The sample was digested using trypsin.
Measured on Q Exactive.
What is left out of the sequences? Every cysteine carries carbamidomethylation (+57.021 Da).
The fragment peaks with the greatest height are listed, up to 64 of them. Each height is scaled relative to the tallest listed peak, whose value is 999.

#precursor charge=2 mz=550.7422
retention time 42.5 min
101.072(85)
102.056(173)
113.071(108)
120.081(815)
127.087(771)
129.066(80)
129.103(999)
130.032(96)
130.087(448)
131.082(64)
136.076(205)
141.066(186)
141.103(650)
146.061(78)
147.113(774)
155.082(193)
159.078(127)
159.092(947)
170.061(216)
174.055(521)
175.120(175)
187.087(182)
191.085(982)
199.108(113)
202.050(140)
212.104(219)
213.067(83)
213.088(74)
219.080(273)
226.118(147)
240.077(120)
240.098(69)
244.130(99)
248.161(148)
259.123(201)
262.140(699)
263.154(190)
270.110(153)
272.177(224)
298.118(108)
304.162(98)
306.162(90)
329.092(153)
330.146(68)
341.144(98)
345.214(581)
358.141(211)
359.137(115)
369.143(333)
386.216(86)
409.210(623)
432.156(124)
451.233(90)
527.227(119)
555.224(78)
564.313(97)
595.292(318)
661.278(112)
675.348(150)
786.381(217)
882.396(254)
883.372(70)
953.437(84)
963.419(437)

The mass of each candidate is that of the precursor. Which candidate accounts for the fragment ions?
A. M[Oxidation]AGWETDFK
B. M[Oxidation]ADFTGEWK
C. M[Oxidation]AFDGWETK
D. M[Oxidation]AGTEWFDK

D
Ion matches (b and y): 5 for A, 4 for B, 5 for C and 7 for D.

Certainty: very strong, 99%
Fragment assignments: 147.113 is y1; 262.140 is y2; 409.210 is y3; 595.292 is y4; 882.396 is y7; 953.437 is y8; 219.080 is b2; 129.103 is y1-H2O; 130.087 is y1-NH3; 244.130 is y2-H2O; 155.082 is b2-CH4SO; 212.104 is b3-CH4SO; 359.137 is b4-H2O; 191.085 is a2; 102.056 is Imm-E; 120.081 is Imm-F; 159.092 is Imm-W